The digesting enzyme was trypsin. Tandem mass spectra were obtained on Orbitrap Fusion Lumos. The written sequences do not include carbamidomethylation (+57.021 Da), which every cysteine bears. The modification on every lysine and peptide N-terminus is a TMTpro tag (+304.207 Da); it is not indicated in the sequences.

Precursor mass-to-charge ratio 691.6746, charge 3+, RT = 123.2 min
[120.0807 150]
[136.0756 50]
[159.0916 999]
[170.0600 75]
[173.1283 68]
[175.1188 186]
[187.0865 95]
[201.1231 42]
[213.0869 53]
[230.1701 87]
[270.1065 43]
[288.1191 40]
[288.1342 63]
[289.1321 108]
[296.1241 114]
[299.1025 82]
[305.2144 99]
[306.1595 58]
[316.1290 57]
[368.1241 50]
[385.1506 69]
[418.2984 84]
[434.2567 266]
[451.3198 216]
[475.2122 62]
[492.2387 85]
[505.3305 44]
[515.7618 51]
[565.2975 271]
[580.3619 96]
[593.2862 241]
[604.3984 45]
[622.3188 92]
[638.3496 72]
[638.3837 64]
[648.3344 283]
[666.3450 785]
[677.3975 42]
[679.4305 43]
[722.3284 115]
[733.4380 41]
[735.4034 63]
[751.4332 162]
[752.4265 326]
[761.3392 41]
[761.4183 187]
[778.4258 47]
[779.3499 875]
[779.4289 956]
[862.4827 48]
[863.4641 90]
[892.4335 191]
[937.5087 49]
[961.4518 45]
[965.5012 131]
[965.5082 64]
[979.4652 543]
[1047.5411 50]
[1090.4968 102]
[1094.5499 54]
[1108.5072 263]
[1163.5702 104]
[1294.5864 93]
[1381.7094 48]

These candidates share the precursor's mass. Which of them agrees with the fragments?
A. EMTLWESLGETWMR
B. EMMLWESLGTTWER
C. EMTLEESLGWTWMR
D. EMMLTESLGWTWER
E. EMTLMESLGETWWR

A, EMTLWESLGETWMR.

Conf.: 99%
Annotated peaks: y1+ = 175.12 | y2+ = 306.16 | y3+ = 492.24 | y4+ = 593.29 | y5+ = 722.33 | y6+ = 779.35 | y7+ = 892.43 | y8+ = 979.47 | y9+ = 1108.51 | y10+ = 1294.59 | b1+ = 434.26 | b2+ = 565.30 | b3+ = 666.35 | b4+ = 779.43 | b5+ = 965.51 | b6+ = 1094.55 | y2-NH3+ = 289.13 | y3-NH3+ = 475.21 | y6-H2O+ = 761.34 | y8-H2O+ = 961.45 | y9-H2O+ = 1090.50 | b3-H2O+ = 648.33 | b4-H2O+ = 761.42 | b7-H2O+ = 1163.57 | a3+ = 638.35 | a4+ = 751.43 | a5+ = 937.51 | int SL-CO = 173.13 | int SL = 201.12 | int GET-H2O = 270.11 | int GET = 288.12 | int TW = 288.13 | int WE = 316.13 | imm W = 159.09 | tag ion = 305.21